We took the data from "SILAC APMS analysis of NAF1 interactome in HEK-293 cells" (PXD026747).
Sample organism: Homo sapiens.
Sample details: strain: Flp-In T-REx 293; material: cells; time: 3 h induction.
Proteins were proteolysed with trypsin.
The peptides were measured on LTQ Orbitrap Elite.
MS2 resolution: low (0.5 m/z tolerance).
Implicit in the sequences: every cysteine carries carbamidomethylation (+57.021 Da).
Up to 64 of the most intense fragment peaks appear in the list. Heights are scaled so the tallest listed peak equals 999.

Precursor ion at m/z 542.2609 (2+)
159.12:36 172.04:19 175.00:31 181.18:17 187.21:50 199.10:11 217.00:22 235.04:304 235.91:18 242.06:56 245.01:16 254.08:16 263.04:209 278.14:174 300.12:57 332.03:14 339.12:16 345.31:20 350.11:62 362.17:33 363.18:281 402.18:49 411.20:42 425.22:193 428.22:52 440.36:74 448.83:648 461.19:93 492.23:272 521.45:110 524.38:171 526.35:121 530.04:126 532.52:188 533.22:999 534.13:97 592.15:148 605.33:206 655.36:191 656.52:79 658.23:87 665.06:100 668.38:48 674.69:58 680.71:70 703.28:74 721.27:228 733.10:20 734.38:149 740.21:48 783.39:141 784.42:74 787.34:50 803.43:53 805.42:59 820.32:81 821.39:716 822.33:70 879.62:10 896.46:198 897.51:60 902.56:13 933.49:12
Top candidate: DFSELEPDK(+4.03) (very high, 99%)
Mods: a SILAC label on K9 | Formula: C47H66[2H]4N10O19 | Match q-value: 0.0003 | Species: Homo sapiens | Neutral mass: 1082.507 Da | Order taken from the database: D1-F2, P7-K9
Annotation: 235.04 = a2+ | 263.04 = b2+ | 350.11 = b3+ | 363.18 = y3+ | 402.18 = y7-H2O++ | 411.20 = y7++ | 461.19 = b4-H2O+ | 492.23 = y4+ | 533.22 = parent-H2O++ | 592.15 = b5+ | 605.33 = y5+ | 703.28 = b6-H2O+ | 721.27 = b6+ | 734.38 = y6+ | 803.43 = y7-H2O+ | 821.39 = y7+ | 822.33 = y7+ M+1